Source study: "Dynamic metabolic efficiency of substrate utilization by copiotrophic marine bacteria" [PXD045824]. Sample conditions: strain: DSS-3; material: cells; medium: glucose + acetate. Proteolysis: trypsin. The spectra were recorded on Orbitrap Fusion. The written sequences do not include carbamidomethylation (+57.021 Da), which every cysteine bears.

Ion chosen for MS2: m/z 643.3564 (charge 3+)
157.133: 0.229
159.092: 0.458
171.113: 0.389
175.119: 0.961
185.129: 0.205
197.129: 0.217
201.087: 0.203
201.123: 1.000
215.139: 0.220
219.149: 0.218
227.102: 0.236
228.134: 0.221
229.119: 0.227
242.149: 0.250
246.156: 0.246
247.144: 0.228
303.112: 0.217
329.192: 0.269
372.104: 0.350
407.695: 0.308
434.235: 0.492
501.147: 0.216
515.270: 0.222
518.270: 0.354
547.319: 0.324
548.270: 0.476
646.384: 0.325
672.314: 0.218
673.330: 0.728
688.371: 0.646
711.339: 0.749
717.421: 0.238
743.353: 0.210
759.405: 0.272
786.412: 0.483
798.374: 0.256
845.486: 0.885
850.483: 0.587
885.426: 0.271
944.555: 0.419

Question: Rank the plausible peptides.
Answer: ACALGQAAAAVVGAAVIGTTR
Estimated probability: 90%

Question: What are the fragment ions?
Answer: 175.119 [y1]; 434.235 [y4]; 547.319 [y5]; 646.384 [y6]; 717.421 [y7]; 845.486 [y9]; 944.555 [y10]; 303.112 [b3]; 672.314 [b7]; 743.353 [b8]; 885.426 [b10]; 228.134 [internal VGA]; 242.149 [internal ALG]